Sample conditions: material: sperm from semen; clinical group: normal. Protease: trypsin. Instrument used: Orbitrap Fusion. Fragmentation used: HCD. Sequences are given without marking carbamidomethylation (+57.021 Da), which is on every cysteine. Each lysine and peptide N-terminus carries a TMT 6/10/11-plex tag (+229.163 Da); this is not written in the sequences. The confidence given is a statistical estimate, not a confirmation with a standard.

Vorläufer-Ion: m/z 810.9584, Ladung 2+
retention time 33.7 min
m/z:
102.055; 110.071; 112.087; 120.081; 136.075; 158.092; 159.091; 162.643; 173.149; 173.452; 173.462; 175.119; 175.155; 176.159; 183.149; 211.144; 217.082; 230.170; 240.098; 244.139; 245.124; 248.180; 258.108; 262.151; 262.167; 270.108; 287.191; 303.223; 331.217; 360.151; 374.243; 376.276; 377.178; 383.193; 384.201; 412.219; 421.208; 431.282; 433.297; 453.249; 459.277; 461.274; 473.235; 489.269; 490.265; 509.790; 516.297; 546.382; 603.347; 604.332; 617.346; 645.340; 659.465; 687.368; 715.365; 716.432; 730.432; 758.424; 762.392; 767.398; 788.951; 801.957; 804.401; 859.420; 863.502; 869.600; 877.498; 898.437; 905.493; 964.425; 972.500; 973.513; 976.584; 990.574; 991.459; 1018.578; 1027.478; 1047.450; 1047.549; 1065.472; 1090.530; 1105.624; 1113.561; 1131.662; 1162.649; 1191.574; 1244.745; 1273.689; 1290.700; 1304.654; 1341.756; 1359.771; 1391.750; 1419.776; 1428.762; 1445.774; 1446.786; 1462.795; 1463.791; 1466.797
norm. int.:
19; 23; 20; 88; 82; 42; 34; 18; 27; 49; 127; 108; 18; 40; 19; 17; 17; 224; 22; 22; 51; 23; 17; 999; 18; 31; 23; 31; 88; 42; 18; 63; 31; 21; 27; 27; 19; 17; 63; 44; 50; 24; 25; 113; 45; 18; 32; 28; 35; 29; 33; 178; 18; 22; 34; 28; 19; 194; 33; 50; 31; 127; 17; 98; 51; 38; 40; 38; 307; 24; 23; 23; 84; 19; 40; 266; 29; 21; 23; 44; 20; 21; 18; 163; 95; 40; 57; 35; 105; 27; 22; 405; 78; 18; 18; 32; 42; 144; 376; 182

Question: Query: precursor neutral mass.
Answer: Mass (neutral) 1619.902 Da, computed as (m/z − 1.00728) × 2.

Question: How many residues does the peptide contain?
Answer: It has 12 residues.

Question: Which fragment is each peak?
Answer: 175.12 = y1 +R, 262.15 = y2 +S, 377.18 = y3 +D, 490.27 = y4 +L, 603.35 = y5 +L, 716.43 = y6 +L, 863.50 = y7 +F, 976.58 = y8 +L, 1105.62 = y9 +E, 1162.65 = y10 +G, 1290.70 = y11 +Q, 331.22 = b1 +T, 459.28 = b2 +Q, 516.30 = b3 +G, 645.34 = b4 +E, 758.42 = b5 +L, 905.49 = b6 +F, 1018.58 = b7 +L, 1131.66 = b8 +L, 1244.75 = b9 +L, 1359.77 = b10 +D, 158.09 = y1-NH3, 244.14 = y2-H2O, 245.12 = y2-NH3, 360.15 = y3-NH3, 473.24 = y4-NH3, 1273.69 = y11-NH3, 1341.76 = b10-H2O, 303.22 = a1, 431.28 = a2, 617.35 = a4, 730.43 = a5, 877.50 = a6, 801.96 = p-H2O++, 374.24 = LFL internal, 102.06 = Imm-E, 112.09 = Imm-R-NH3, 120.08 = Imm-F, 230.17 = cleaved tag

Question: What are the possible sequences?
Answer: TQGELFLLLDSR
Confidence: very likely, 90%

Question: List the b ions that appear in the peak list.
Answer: b1, b2, b3, b4, b5, b6, b7, b8, b9 and b10.

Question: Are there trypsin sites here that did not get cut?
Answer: Missed sites: 0.